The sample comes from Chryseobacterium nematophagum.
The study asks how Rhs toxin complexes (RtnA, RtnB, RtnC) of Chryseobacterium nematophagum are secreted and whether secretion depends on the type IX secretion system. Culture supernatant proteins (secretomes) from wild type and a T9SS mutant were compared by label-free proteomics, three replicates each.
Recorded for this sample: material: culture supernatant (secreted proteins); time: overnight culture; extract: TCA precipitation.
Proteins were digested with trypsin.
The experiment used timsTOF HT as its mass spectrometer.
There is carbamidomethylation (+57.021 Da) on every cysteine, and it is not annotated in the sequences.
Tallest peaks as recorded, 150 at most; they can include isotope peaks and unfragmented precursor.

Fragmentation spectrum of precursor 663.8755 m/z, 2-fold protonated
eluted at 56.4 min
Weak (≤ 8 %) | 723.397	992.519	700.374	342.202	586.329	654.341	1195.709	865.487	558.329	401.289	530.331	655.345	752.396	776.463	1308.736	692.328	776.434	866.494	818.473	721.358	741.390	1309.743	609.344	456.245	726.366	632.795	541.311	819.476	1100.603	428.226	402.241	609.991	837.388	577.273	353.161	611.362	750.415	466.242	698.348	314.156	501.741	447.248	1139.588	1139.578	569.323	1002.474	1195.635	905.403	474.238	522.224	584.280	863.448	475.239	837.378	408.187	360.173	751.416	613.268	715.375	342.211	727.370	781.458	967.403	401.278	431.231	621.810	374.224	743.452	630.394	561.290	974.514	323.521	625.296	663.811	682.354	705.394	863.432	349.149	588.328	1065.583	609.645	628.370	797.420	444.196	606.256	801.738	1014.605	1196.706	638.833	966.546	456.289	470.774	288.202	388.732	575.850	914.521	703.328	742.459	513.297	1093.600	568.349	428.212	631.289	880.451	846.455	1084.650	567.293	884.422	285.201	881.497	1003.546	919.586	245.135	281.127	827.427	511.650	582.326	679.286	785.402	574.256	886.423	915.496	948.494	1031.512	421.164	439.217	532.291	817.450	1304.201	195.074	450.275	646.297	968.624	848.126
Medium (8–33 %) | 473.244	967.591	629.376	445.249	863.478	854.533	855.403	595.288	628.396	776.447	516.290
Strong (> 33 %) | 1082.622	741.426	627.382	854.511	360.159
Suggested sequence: MIDLLNPEILR, very strong
Calculated monoisotopic mass: 1325.7377 Da
Precursor error: -0.9 ppm
Intensity explained: 58%
Cleavages seen: 9 of 10
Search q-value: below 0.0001
Residues the ladder does not order: L10-R11
Identified fragments:
- y2 +LR, 288.202
- y3 +I, 401.289
- y4 +E, 530.331
- y5 +P, 627.382
- y6 +N, 741.426
- y7 +L, 854.511
- y8 +L, 967.591
- y9 +D, 1082.622
- y10 +I, 1195.709
- b2 +MI, 245.135
- b3 +D, 360.159
- b4 +L, 473.244
- b5 +L, 586.329
- b6 +N, 700.374
- b7 +P, 797.420
- b6-H2O, 682.354
- a4, 445.249
- a5, 558.329
- internal-IDL, 342.202
- internal-DLLN, 456.245
- y10 isotope, 1196.706